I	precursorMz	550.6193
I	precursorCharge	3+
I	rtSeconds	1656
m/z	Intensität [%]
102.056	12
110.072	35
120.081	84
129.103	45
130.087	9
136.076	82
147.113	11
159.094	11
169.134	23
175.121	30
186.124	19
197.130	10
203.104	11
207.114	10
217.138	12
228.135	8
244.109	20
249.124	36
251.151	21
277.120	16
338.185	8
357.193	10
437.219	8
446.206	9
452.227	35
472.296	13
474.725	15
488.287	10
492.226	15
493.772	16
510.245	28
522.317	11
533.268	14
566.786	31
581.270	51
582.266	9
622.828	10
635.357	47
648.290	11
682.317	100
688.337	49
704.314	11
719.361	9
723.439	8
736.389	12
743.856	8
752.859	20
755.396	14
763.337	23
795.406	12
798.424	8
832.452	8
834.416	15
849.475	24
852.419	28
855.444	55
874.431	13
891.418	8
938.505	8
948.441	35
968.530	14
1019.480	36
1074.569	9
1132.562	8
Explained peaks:
102.056  imm(E)
120.081  imm(F)
136.076  imm(Y)
169.134  PV-CO internal
175.121  y1
197.130  PV internal
228.135  b4-NH3(2+)
338.185  y2
452.227  y3
472.296  b4
581.270  y4
635.357  b5
682.317  y5
752.859  y12-NH3(2+)
795.406  y6
798.424  b6
834.416  y7-H2O
852.419  y7
855.444  b7
968.530  b8
Proposed peptide: KPVFYYGLTENYR (confidence 99%)
Mods: none; Chemical formula: C79H112N18O21; Precursor error: +6.7 ppm; Intensity explained: 47%; Cleavages seen: 9 of 12; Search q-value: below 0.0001; Species: Methanococcus maripaludis; Observed mass: 1648.836 Da; Residues the ladder does not order: K1-F4

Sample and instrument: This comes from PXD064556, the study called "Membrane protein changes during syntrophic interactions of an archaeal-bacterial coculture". The study covers Nitratidesulfovibrio vulgaris str. Hildenborough and Methanococcus maripaludis S2. The sample: material: whole cells; medium: CCMA medium, anaerobic, 37 °C; time: stationary phase. Digest: trypsin. Recorded with HCD fragmentation (instrument: Orbitrap Exploris 480).